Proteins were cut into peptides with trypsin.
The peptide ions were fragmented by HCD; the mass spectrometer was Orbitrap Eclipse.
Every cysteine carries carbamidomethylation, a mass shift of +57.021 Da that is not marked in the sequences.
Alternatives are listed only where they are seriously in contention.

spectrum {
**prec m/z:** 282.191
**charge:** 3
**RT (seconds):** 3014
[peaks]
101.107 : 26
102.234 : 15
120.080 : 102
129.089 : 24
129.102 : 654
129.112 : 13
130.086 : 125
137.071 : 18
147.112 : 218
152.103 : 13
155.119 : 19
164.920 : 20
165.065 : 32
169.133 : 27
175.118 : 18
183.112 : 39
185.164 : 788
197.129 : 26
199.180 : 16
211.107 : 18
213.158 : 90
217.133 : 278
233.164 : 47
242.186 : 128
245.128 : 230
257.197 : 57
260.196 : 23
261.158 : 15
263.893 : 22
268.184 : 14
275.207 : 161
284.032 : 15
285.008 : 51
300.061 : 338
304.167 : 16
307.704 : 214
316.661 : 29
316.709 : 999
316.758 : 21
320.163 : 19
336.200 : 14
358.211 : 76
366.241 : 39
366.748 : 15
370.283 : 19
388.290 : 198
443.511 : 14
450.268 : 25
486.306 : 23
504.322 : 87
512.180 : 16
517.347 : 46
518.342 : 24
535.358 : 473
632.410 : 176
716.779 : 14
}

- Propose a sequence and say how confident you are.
  1. LVPFLKK, firm

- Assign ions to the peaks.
  316.709 = y(5)(2+) | 185.164 = a(2) | 129.102 = y(1)-18 | 535.358 = y(4) | 217.133 = int(PF-28) | 245.128 = int(PF) | 147.112 = y(1) | 388.290 = y(3) | 632.410 = y(5) | 275.207 = y(2) | 242.186 = int(LK) | 130.086 = y(1)-17 | 120.080 = immonium F | 213.158 = b(2) | 358.211 = int(PFL) | 257.197 = y(2)-18 | 233.164 = int(FL-28) | 517.347 = y(4)-18 | 366.241 = y(6)(2+) | 169.133 = int(VP-28) | 197.129 = int(VP) | 101.107 = immonium K | 486.306 = int(PFLK) | 261.158 = int(FL) | 268.184 = y(4)(2+)